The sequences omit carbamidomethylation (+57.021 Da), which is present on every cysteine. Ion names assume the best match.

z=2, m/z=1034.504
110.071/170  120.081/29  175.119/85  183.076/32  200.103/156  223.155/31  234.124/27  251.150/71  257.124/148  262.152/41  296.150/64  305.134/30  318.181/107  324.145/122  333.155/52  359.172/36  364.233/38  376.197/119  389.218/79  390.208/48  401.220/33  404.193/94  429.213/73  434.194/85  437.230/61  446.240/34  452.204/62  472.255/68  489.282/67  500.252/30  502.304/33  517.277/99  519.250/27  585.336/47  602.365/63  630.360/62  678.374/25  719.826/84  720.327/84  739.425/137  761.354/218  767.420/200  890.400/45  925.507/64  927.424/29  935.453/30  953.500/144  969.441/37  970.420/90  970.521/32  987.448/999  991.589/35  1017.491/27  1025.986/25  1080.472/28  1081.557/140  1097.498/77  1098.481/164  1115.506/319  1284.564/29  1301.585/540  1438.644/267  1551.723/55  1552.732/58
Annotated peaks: 175.12 -> y1, 262.15 -> y2, 390.21 -> y3, 519.25 -> y4, 761.35 -> y7, 890.40 -> y8, 987.45 -> y9, 1115.51 -> y10, 1301.59 -> y11, 1438.64 -> y12, 719.83 -> y12^2+, 1551.72 -> y13, 200.10 -> b2, 257.12 -> b3, 404.19 -> b4, 517.28 -> b5, 630.36 -> b6, 767.42 -> b7, 953.50 -> b8, 1081.56 -> b9, 969.44 -> y9-H2O, 970.42 -> y9-NH3, 1097.50 -> y10-H2O, 1098.48 -> y10-NH3, 1284.56 -> y11-NH3, 183.08 -> b2-NH3, 500.25 -> b5-NH3, 376.20 -> a4, 489.28 -> a5, 602.37 -> a6, 739.43 -> a7, 925.51 -> a8, 1025.99 -> p-NH3^2+, 223.16 -> int LH-CO, 251.15 -> int LH, 296.15 -> int HW-CO, 318.18 -> int GFL, 324.15 -> int HW, 333.16 -> int QGF, 364.23 -> int LLH, 437.23 -> int LHW, 446.24 -> int QGFL, 452.20 -> int HWQ, 110.07 -> imm. H, 120.08 -> imm. F, 720.33 -> y12^2+ M+1, 1552.73 -> y13 M+1
Proposed peptide: AQGFLLHWQPEGGQEQSR
Match probability: 99%
Other candidates: nothing close
PTMs: none; Elemental formula: C91H134N28O28; Calculated monoisotopic mass: 2066.9922 Da; Matched intensity: 89%; Backbone bonds with an ion: 14 of 17; Species: Homo sapiens; Residues the ladder does not order: A1-Q2, G12-Q14

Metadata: The biological source of the sample is Homo sapiens. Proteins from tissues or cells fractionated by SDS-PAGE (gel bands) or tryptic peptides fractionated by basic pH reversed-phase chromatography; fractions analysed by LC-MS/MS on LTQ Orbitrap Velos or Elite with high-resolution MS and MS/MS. Sample conditions: clinical group: histologically normal; time: adult; material: esophagus; extract: basic reversed-phase peptide fractionation; method: basic reversed-phase fractionation, LTQ Orbitrap Velos; fraction: 13. Enzyme: trypsin. Fragmentation technique: HCD.